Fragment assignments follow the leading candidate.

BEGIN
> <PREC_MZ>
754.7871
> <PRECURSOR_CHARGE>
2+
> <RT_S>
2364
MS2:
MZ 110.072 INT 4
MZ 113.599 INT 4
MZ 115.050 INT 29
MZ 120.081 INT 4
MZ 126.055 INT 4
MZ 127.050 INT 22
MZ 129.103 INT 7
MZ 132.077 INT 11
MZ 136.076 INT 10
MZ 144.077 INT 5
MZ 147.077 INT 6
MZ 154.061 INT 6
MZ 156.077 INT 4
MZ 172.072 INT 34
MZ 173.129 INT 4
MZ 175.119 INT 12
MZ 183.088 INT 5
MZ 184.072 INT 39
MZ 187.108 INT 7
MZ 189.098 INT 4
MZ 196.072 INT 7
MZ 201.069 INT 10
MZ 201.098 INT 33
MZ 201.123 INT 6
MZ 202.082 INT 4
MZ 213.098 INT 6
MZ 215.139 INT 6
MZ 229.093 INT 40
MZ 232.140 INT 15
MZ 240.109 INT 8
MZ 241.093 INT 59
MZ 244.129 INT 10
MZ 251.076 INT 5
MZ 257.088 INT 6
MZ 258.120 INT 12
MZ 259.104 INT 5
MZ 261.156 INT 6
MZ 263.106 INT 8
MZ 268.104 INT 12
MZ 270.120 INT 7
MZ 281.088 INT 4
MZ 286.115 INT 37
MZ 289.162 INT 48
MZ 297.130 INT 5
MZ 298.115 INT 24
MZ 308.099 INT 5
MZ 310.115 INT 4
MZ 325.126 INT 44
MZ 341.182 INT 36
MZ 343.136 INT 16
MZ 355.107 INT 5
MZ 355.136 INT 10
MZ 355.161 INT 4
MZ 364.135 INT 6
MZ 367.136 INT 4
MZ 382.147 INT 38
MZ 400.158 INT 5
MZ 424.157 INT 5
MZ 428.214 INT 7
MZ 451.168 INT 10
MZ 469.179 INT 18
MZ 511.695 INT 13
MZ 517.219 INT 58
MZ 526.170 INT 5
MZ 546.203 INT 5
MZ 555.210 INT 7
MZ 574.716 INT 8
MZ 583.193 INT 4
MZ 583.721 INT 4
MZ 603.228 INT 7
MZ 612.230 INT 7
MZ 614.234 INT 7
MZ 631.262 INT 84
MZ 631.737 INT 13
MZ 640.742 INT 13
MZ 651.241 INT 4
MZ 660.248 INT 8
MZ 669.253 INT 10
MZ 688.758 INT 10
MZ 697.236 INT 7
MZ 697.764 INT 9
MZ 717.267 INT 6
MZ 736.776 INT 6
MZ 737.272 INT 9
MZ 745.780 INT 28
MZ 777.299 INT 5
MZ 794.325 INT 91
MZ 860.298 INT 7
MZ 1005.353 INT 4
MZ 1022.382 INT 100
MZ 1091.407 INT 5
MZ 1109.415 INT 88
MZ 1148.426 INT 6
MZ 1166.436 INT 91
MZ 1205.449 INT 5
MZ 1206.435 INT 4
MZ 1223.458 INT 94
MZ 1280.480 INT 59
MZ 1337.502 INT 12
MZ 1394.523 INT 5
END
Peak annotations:
| m/z | ion |
|---|---|
| 175.119 | y1 +R |
| 232.140 | y2 +G |
| 289.162 | y3 +G |
| 517.219 | y4 +C(+125.05) |
| 631.262 | y5 +N |
| 794.325 | y6 +Y |
| 1022.382 | y7 +C(+125.05) |
| 511.695 | y7++ |
| 1109.415 | y8 +S |
| 555.210 | y8++ |
| 1166.436 | y9 +G |
| 583.721 | y9++ |
| 1223.458 | y10 +G |
| 612.230 | y10++ |
| 1280.480 | y11 +G |
| 640.742 | y11++ |
| 1337.502 | y12 +G |
| 669.253 | y12++ |
| 1394.523 | y13 +G |
| 697.764 | y13++ |
| 115.050 | b2 +GG |
| 172.072 | b3 +G |
| 229.093 | b4 +G |
| 286.115 | b5 +G |
| 343.136 | b6 +G |
| 400.158 | b7 +G |
| 614.234 | y5-NH3 |
| 777.299 | y6-NH3 |
| 1005.353 | y7-NH3 |
| 1091.407 | y8-H2O |
| 546.203 | y8-H2O++ |
| 1148.426 | y9-H2O |
| 574.716 | y9-H2O++ |
| 1205.449 | y10-H2O |
| 1206.435 | y10-NH3 |
| 603.228 | y10-H2O++ |
| 631.737 | y11-H2O++ |
| 660.248 | y12-H2O++ |
| 688.758 | y13-H2O++ |
| 717.267 | y14-H2O++ |
| 154.061 | b3-H2O |
| 268.104 | b5-H2O |
| 325.126 | b6-H2O |
| 382.147 | b7-H2O |
| 469.179 | b8-H2O |
| 697.236 | b9-H2O |
| 860.298 | b10-H2O |
| 144.077 | a3 |
| 201.098 | a4 |
| 258.120 | a5 |
| 745.780 | precursor-H2O++ |
| 184.072 | internal GGS-H2O |
| 202.082 | internal GGS |
| 259.104 | internal GGGS |
| 136.076 | imm Y |
Putative peptide: GGGGGGGSC(+125.05)YNC(+125.05)GGR
Reliability: 0.99
Modified residues: N-ethylmaleimide on C9 and N-ethylmaleimide on C12
Mass error: +1.8 ppm
Matched intensity: 78%
Protein match: CCHC-type domain-containing protein (CELE_K08D12.3, Q966I7)
Position in protein: 61-75
Protein's organism: Caenorhabditis elegans
Observed mass: 1507.560 Da

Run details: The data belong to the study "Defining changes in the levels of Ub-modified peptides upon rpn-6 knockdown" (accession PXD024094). Taxonomy: Caenorhabditis elegans. Conditions of this sample: material: whole worms; genotype: wild type; time: day 5 of adulthood; extract: diGly (K-ε-GG) peptide enrichment; treatment: rpn-6 RNAi. The enzyme used for digestion was trypsin. The mass spectrometer used was Q Exactive HF, with HCD as the fragmentation method.